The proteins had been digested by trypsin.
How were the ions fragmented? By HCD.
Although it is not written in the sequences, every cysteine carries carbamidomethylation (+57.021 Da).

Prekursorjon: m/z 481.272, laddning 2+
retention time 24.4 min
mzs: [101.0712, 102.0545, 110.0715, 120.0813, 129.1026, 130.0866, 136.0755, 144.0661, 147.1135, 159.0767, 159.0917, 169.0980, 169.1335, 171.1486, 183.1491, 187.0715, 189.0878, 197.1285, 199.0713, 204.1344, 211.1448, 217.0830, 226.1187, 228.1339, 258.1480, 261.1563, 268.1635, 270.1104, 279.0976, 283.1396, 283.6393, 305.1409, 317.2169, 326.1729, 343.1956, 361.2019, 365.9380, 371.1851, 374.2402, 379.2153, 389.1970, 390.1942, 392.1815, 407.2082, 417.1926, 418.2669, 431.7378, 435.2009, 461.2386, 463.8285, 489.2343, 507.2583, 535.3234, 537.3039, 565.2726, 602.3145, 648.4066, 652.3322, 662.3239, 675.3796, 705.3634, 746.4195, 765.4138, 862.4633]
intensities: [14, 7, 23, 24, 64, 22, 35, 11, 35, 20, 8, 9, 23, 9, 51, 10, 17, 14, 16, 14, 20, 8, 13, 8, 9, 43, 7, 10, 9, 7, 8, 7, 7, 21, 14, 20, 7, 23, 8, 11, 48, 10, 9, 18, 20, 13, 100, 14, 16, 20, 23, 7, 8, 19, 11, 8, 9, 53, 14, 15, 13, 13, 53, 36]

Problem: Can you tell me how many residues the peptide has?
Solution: Length: 8 residues.

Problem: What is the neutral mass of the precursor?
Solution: First m/z − 1.00728, then × 2: 960.529 Da.

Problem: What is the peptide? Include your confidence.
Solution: VPLDYINK
Assignment confidence: 99%

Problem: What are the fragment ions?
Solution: 129.10 = y1-H2O | 130.09 = y1-NH3 | 136.08 = imm Y | 147.11 = y1 | 169.13 = a2 | 197.13 = b2 | 261.16 = y2 | 326.17 = internal PLD | 374.24 = y3 | 392.18 = internal LDY | 431.74 = y7²⁺ | 489.23 = internal PLDY | 537.30 = y4 | 652.33 = y5 | 765.41 = y6 | 862.46 = y7